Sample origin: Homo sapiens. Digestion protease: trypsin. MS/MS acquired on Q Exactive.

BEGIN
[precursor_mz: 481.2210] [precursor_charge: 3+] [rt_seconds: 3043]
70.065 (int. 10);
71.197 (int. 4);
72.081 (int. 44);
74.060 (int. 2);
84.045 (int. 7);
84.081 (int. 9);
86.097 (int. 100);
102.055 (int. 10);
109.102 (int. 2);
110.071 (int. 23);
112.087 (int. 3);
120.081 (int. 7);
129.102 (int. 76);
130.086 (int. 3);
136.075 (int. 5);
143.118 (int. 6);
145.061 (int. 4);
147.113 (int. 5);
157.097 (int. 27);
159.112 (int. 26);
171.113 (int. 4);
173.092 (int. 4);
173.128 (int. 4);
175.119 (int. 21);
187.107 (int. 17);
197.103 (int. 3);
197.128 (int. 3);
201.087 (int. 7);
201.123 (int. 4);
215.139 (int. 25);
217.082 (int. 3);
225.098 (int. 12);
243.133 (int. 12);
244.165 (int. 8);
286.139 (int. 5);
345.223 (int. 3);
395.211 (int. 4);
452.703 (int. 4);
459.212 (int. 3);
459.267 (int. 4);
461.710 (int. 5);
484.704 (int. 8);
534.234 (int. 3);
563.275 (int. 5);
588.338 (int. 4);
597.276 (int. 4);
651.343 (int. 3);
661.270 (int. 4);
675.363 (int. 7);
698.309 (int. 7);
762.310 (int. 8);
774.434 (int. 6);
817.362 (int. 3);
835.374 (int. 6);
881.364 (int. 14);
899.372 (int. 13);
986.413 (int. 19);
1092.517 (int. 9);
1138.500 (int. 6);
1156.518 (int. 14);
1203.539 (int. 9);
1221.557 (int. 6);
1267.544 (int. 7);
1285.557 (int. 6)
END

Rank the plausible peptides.
- [Carbamyl]-LEAVSHTSDM[Oxidation]HR - 85%

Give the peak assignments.
86.10 Imm-L/I
129.10 a1
72.08 Imm-V
157.10 b1
159.11 VS-CO internal
110.07 Imm-H
175.12 y1
986.41 y8
187.11 VS internal
1156.52 y10
881.36 y7-H2O
899.37 y7
225.10 SH internal
102.06 Imm-E
1203.54 b11-CH4SO
1092.52 y10-CH4SO
484.70 y8-H2O++
1267.54 b11
201.09 EA internal
84.05 Imm-E-H2O
1138.50 y10-H2O
835.37 y7-CH4SO
1285.56 y11
143.12 AV-CO internal
1221.56 y11-CH4SO
286.14 b2
661.27 y5
173.09 EA-CO internal
395.21 y3-CH4SO
171.11 AV internal
597.28 y5-CH4SO
459.21 y3
197.10 SH-CO internal
112.09 Imm-R-NH3
534.23 y9-H2O++
74.06 Imm-T